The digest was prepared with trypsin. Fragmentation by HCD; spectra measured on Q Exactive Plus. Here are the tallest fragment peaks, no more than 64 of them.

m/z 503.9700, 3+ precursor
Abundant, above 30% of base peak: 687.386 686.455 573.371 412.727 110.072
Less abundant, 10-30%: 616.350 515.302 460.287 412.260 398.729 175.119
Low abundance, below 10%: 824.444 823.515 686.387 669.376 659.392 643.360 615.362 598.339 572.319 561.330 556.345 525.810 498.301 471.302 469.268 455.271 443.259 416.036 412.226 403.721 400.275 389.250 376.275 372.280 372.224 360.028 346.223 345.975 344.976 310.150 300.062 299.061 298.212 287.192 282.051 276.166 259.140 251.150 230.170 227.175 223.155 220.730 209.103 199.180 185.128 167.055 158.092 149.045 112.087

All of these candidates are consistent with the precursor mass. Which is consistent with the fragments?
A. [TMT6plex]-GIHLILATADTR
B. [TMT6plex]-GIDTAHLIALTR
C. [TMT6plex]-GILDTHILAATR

Option B. b and y ion matches: 4 for A, 19 for B and 4 for C.

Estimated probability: 99%
Peak annotations: Imm-H = 110.072 | b5+ = 687.386 | y5+ = 573.371 | b6++ = 412.727 | y6+ = 686.455 | y4+ = 460.287 | b3+ = 515.302 | b4+ = 616.350 | y1+ = 175.119 | y7++ = 412.260 | b7++ = 469.268 | b11-H2O++ = 659.392 | y2-NH3+ = 259.140 | internal HL = 251.150 | y3+ = 389.250 | y7+ = 823.515 | internal HL-CO = 223.155 | b5-H2O+ = 669.376 | y1-NH3+ = 158.092 | b4-H2O+ = 598.339 | y2+ = 276.166 | internal LIA = 298.212 | b6+ = 824.444 | y3-NH3+ = 372.224 | b9++ = 561.330 | internal TAH = 310.150 | b2+ = 400.275 | y9++ = 498.301 | internal IA = 185.128 | tag ion = 230.170 | b8++ = 525.810 | internal LI-CO = 199.180 | b1+ = 287.192 | b6-H2O++ = 403.721 | internal AH = 209.103 | y4-NH3+ = 443.259 | internal LI = 227.175 | y5-NH3+ = 556.345 | Imm-R-NH3 = 112.087 | a2+ = 372.280